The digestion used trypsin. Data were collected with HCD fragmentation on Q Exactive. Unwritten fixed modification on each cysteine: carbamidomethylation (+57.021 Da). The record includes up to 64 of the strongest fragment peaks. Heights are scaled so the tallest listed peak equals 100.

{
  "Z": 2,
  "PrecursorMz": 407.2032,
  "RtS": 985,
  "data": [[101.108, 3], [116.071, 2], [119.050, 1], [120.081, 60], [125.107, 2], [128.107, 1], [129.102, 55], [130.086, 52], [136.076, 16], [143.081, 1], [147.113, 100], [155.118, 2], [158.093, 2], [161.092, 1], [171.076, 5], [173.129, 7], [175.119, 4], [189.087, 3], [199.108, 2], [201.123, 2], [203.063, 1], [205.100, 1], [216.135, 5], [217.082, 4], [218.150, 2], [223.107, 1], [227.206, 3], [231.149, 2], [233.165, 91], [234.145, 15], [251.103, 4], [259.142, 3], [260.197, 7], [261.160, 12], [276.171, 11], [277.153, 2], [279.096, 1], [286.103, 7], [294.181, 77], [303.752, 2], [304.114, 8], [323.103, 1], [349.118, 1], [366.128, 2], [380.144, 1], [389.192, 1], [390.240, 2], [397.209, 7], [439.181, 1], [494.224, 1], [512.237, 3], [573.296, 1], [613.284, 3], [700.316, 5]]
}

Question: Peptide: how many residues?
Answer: Residue count: 7.

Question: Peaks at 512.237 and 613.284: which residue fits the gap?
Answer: The separation is 101.047, consistent with threonine (T) at residue mass 101.048.

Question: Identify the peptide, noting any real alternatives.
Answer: LSTDYSK
Conf.: secure

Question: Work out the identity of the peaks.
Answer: 147.113 y1, 234.145 y2, 397.209 y3, 512.237 y4, 613.284 y5, 700.316 y6, 201.123 b2, 129.102 y1-H2O, 130.086 y1-NH3, 216.135 y2-H2O, 494.224 y4-H2O, 173.129 a2, 286.103 internal-STD-H2O, 304.114 internal-STD, 366.128 internal-DYS, 380.144 internal-TDY, 101.108 imm. K, 136.076 imm. Y